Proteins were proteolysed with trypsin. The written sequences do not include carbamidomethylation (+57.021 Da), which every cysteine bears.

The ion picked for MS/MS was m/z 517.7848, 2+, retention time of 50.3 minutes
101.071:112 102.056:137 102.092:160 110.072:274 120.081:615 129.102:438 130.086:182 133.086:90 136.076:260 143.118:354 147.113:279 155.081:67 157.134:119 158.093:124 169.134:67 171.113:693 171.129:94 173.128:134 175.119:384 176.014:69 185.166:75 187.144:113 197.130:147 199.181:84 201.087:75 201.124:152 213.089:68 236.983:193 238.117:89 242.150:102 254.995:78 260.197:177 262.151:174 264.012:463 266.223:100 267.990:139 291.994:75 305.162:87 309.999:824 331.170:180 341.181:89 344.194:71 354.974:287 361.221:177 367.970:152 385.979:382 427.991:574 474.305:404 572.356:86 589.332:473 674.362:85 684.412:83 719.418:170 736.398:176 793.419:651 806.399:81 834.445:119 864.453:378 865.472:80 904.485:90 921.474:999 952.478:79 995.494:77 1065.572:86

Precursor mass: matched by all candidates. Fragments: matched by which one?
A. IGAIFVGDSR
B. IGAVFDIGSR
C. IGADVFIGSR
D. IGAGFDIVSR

Choose D, IGAGFDIVSR. Matched fragment ions of the b and y series: 7 for A, 7 for B, 7 for C and 12 for D.

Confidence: 99%
Assignments: 120.081 [imm F] | 143.118 [a2] | 158.093 [y1-NH3] | 171.113 [b2] | 175.119 [y1] | 242.150 [b3] | 262.151 [y2] | 344.194 [y3-NH3] | 361.221 [y3] | 474.305 [y4] | 589.332 [y5] | 674.362 [b7] | 736.398 [y6] | 793.419 [y7] | 864.453 [y8] | 921.474 [y9]